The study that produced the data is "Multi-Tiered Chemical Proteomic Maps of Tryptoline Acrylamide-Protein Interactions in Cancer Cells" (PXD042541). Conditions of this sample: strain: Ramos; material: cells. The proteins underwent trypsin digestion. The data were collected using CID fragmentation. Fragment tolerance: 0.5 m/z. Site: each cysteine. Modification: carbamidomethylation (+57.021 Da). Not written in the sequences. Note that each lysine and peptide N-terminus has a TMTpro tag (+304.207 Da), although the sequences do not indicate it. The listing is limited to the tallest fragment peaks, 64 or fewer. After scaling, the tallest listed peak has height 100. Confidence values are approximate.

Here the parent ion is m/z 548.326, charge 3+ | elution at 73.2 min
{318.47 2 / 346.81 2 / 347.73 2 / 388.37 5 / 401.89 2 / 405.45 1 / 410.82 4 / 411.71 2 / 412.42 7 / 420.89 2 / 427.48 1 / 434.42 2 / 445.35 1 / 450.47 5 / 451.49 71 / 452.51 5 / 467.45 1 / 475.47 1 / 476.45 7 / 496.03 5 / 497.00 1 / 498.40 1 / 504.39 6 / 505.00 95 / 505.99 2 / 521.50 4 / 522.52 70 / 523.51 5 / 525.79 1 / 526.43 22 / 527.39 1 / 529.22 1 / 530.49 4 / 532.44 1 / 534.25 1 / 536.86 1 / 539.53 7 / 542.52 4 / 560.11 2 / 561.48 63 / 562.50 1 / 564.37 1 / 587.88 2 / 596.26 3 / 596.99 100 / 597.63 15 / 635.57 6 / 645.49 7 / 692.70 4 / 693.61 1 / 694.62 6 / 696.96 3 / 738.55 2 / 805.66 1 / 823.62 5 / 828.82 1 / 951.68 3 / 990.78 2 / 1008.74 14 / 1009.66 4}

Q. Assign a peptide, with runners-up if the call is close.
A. ELFEQGLAK
Est. probability: 0.99
Other contenders: none close

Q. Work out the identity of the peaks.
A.
| m/z | ion |
|---|---|
| 318.47 | y_3++ |
| 410.82 | y_5++ |
| 412.42 | b_4++ |
| 451.49 | y_1+ |
| 452.51 | y_1+ isotope |
| 476.45 | b_5++ |
| 496.03 | b_6-H2O++ |
| 505.00 | b_6++ |
| 522.52 | y_2+ |
| 523.51 | y_2+ isotope |
| 561.48 | b_7++ |
| 596.99 | b_8++ |
| 635.57 | y_3+ |
| 692.70 | y_4+ |
| 693.61 | y_4+ isotope |
| 694.62 | b_3+ |
| 823.62 | b_4+ |
| 951.68 | b_5+ |
| 1008.74 | b_6+ |
| 1009.66 | b_6+ isotope |